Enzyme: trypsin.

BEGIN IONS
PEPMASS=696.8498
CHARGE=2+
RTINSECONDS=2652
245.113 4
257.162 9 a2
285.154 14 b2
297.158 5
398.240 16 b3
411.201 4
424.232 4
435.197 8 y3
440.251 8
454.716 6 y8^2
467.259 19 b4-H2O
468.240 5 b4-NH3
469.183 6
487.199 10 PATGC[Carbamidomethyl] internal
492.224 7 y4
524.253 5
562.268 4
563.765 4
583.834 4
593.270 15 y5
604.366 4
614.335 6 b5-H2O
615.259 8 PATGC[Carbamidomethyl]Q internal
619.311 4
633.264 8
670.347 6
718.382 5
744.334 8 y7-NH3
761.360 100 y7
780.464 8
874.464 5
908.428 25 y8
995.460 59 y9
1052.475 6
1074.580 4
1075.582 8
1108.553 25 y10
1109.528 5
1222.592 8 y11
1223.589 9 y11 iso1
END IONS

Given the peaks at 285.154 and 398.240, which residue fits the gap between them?
They sit 113.086 apart, and that matches leucine or isoleucine (L/I) (residue mass 113.084).

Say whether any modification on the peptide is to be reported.
Yes. On the peptide: carbamidomethylation on the N-terminus and carbamidomethylation on C10.

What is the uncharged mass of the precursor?
1391.685 Da [(m/z − 1.00728) × 2].

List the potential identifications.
{"[Carbamidomethyl]-LNISFPATGC[Carbamidomethyl]QK": "highly likely, 85%", "another sequence or form": "less likely, 15%"}

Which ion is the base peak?
The signal at m/z 761.360 is annotated y7: the last 7 residues (PATGCQK), charge 1+.

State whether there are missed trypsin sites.
No missed sites.

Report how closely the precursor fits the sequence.
Calc. m/z 696.8506, error -1.2 ppm.